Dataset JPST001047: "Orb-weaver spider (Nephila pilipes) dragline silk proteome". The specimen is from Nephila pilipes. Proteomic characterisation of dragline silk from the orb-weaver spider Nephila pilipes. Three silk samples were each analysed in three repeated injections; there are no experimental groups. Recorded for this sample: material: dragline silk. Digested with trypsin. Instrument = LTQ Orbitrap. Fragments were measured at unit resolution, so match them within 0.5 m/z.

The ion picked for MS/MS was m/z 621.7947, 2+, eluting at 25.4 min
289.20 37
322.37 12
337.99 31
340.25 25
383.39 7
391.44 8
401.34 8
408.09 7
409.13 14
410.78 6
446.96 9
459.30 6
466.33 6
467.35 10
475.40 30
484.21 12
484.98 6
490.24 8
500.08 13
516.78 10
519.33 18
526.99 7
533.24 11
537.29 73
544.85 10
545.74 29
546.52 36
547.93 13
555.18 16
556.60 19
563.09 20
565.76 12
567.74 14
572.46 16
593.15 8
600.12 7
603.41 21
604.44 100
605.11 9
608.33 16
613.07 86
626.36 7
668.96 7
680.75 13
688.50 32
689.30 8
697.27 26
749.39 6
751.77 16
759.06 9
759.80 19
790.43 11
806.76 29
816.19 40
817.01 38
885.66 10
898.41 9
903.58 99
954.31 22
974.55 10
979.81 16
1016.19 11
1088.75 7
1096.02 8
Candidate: GPGGASGAAAAADGGR
P(correct): 0.99
PTMs: none; Formula: C48H79N19O20; Monoisotopic mass: 1241.5749 Da; Share of listed intensity explained: 48%; Bonds covered: 10 of 15; Source protein: Major ampullate spidroin 3B variant 1 (MaSp3B1, A0A8X6QY90); Position in protein: 350-365; Order not fixed by the main ion series: G1-P2, A12-D13, G14-R16
Annotation: y3 +GGR = 289.20; y5 +AD = 475.40; y6 +A = 546.52; y8 +AA = 688.50; y10 +GA = 816.19; y11 +S = 903.58; y12 +A = 974.55; y14 +GG = 1088.75; y14^2 = 544.85; b5 = 340.25; b7 +SG = 484.21; b8 +A = 555.18; b9 +A = 626.36; b10 +A = 697.27; b5-H2O = 322.37; b7-H2O = 466.33; b8-H2O = 537.29; b9-H2O = 608.33; b6-H2O or y10^2 = 409.13; precursor-H2O^2 = 613.07; y8 M+1 = 689.30